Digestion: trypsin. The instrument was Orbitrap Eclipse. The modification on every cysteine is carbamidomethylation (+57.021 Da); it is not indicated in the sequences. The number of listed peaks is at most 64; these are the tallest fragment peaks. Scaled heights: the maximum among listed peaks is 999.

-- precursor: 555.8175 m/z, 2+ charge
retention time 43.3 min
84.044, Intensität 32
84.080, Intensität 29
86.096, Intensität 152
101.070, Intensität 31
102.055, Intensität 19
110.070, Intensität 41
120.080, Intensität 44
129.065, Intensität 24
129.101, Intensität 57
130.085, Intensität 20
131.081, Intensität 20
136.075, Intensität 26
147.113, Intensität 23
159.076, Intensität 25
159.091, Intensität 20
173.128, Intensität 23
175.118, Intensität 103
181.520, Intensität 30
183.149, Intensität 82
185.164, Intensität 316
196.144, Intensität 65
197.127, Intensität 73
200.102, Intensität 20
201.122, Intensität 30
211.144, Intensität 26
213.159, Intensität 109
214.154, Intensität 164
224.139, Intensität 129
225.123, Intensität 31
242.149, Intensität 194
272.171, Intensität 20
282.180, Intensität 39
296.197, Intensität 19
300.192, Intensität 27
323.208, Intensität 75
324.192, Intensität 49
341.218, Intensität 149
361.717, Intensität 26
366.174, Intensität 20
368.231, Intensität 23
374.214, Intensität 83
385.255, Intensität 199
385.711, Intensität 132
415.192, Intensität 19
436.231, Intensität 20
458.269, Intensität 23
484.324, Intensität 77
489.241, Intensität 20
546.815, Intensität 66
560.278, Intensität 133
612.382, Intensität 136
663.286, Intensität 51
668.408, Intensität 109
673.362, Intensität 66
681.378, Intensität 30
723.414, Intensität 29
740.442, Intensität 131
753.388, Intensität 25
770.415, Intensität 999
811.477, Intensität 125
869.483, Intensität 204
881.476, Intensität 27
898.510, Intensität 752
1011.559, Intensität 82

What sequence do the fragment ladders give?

Neutral mass 1109.620 Da (precursor m/z 555.8175, 2+).

y ions in order from the C-terminus, measured from water plus a proton (19.018):
y1 175.118: +156.100 = R
y3 374.214: +199.096 = a mass that would fit A + Q
y4 489.241: +115.027 = D
y5 560.278: +71.037 = A
y6 673.362: +113.084 = L/I
y7 770.415: +97.053 = P
y8 869.483: +99.068 = V
Beyond the last y ion, up to the whole peptide (MH+): 241.14 = a mass that would fit L/I + Q

b-ion ladder, read starting at the N-terminus, from a single proton (1.007):
b2 242.149: +241.142 = a mass that would fit L/I + Q
b3 341.218: +99.069 = V

Together the steps give [gap 241.142]VPLAD[gap 199.096]R, with each open stretch written as its mass. Any L could be I.

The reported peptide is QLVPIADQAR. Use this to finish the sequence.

241.142 Da is QL, whose residues add up to 241.143.
199.096 Da is QA, whose residues add up to 199.096.
The whole peptide comes to 1109.619 Da, against 1109.620 measured.

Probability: 99%
Labelled peaks:
- y1 +R, 175.118
- y3 +QA, 374.214
- y4 +D, 489.241
- y5 +A, 560.278
- y6 +I, 673.362
- y7 +P, 770.415
- y7(2+), 385.711
- y8 +V, 869.483
- b2 +QL, 242.149
- b3 +V, 341.218
- y7-NH3, 753.388
- b2-H2O, 224.139
- b2-NH3, 225.123
- b3-H2O, 323.208
- b3-NH3, 324.192
- a1, 101.070
- a2, 214.154
- p-H2O(2+), 546.815
- internal PI-CO, 183.149
- internal VP, 197.127
- internal QA, 200.102
- internal PI, 211.144
- internal PIA, 282.180
- imm(Q-NH3), 84.044
- imm(L/I), 86.096
Probably co-isolated: VLSAQQVPLR (2+), giving b2 213.159, b3 300.192, y3 385.255, y4 484.324, y5 612.382, y6 740.442, y7 811.477, y8 898.510